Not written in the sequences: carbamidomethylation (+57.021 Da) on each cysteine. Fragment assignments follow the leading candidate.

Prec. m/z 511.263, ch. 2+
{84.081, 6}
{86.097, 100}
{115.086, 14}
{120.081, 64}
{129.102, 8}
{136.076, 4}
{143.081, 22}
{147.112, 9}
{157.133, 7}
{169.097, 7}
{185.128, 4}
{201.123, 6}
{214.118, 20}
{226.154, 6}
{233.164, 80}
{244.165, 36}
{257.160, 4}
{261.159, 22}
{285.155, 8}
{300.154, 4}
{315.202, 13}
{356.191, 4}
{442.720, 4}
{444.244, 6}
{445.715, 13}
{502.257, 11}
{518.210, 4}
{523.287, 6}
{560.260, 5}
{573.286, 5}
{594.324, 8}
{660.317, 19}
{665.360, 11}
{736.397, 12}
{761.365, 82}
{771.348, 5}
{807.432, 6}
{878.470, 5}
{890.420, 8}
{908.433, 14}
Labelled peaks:
ion	m/z
y1	147.112
y2	244.165
y3	315.202
y4	444.244
y5	573.286
y6	660.317
y7	761.365
y8	908.433
b2	261.159
y1-18	129.102
y2-18	226.154
y8-18	890.420
y8-18(2+)	445.715
a2	233.164
precursor-18(2+)	502.257
int AP	169.097
Imm-K-17	84.081
Imm-L/I	86.097
Imm-F	120.081
Candidates:
1. LFTSEEAPK	0.99
Mods: none; Elemental formula: C46H72N10O16; Bonds covered: 8 of 8; Neutral mass: 1020.511 Da; Stretches of unproven order: none

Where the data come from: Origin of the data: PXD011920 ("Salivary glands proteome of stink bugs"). Sample conditions: material: salivary glands (mature females); extract: soluble protein, trypsin digest. The digestion used trypsin. Measurements were performed with Q Exactive Plus as the instrument.